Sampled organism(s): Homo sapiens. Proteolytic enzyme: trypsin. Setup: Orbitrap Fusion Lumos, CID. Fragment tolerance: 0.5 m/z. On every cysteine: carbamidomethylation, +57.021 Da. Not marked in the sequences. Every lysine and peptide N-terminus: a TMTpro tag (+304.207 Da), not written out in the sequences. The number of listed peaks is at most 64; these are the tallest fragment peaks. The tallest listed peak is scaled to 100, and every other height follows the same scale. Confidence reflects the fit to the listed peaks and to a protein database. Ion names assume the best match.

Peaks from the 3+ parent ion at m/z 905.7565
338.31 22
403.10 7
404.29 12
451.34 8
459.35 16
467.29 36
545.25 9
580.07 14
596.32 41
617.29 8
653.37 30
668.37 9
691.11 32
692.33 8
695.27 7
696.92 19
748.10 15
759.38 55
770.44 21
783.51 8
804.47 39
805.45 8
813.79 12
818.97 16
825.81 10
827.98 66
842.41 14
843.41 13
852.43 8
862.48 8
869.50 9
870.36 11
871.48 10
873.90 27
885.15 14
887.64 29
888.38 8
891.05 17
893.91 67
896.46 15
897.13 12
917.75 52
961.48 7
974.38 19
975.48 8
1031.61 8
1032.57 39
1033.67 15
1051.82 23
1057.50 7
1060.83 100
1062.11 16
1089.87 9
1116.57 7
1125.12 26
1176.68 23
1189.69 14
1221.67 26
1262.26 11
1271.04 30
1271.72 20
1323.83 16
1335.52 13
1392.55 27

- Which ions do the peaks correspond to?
  338.31 is y2 +YR, 467.29 is y3 +E, 596.32 is y4 +E, 759.38 is y5 +Y, 887.64 is y6 +Q, 974.38 is y7 +S, 1221.67 is y9 +CS, 1335.52 is y10 +N, 668.37 is y10(2+), 1392.55 is y11 +G, 696.92 is y11(2+), 770.44 is y12(2+) +F, 813.79 is y13(2+) +S, 842.41 is y14(2+) +G, 404.29 is b1 +V, 804.47 is b5, 403.10 is b5(2+), 917.75 is b6 +L, 1032.57 is b7 +D, 1176.68 is b9 +GS, 1323.83 is b10 +F, 691.11 is b11(2+) +G, 748.10 is b12(2+) +N, 827.98 is b13(2+) +C, 1060.83 is b17(2+), 1125.12 is b18(2+) +E, 1189.69 is b19(2+) +E, 1271.04 is b20(2+) +Y, 869.50 is y6-H2O, 870.36 is y6-NH3, 891.05 is y15-H2O(2+), 818.97 is b13-H2O(2+), 862.48 is b14-H2O(2+), 1051.82 is b17-H2O(2+), 1262.26 is b20-H2O(2+), 805.45 is b5 iso1, 975.48 is y7 iso1, 1033.67 is b7 iso1

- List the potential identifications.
  VSEALLDGSFGNCSSQYEEYR (confidence 99%)

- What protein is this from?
  N-alpha-acetyltransferase 16, NatA auxiliary subunit (NAA16, Q6N069), residues 804 to 824.

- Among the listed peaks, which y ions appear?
  y2, y3, y4, y5, y6, y7, y9, y10, y11, y12, y13 and y14.

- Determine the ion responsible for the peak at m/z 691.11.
  The ion at m/z 691.11 is b11(2+), corresponding to the first 11 residues (VSEALLDGSFG), charge 2+.

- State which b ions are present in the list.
  b1, b5, b6, b7, b9, b10, b11, b12, b13, b17, b18, b19 and b20.